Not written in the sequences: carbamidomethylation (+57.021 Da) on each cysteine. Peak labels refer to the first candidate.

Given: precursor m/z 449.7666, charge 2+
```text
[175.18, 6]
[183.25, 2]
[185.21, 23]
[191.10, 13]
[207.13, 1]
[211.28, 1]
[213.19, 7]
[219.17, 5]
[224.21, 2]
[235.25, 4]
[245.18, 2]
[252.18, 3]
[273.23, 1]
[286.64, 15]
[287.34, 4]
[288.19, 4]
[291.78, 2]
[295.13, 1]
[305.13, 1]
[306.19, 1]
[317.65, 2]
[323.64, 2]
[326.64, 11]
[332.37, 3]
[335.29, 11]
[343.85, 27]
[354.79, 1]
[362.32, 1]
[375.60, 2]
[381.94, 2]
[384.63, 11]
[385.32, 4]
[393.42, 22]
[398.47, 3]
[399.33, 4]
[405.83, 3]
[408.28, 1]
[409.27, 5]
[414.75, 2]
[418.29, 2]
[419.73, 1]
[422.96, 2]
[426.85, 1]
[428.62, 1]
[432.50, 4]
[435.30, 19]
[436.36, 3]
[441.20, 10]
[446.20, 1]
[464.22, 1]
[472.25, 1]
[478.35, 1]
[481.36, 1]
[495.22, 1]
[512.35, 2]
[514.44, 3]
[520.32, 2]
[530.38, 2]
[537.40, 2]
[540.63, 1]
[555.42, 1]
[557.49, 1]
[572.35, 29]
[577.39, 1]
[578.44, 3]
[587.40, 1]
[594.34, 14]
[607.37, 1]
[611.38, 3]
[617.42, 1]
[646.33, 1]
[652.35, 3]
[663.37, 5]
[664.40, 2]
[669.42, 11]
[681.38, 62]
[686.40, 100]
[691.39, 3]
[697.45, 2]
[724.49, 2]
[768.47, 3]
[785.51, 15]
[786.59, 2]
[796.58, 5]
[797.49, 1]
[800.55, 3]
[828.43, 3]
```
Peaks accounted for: 175.18 y1, 288.19 y2, 435.30 y3, 572.35 y4, 286.64 y4++, 686.40 y5, 343.85 y5++, 785.51 y6, 393.42 y6++, 213.19 b2, 611.38 b5, 669.42 y5-NH3, 768.47 y6-NH3, 594.34 b5-NH3, 185.21 a2, 786.59 y6 iso1
Putative IDs:
  LVNHFIR 0.99
Mods: none
Calculated monoisotopic mass: 897.5185 Da
Error: +0.2 ppm
Explained intensity: 54%
Precursor neutral mass: 897.519 Da
Order not shown by the fragments: none

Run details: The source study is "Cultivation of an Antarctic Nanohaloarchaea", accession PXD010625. Sample conditions: run type: fraction series; organism: Candidatus Nanohaloarchaeum antarcticus with Halorubrum lacusprofundi (enrichment co-culture); material: cells (whole cell protein extract); extract: SDS-PAGE gel slice, in-gel trypsin digest; fraction: gel slice 52-95 kDa. The enzyme used for digestion was trypsin. Measurements were performed with Orbitrap Fusion Lumos as the instrument. Low-resolution MS/MS; allow 0.5 m/z on fragment masses.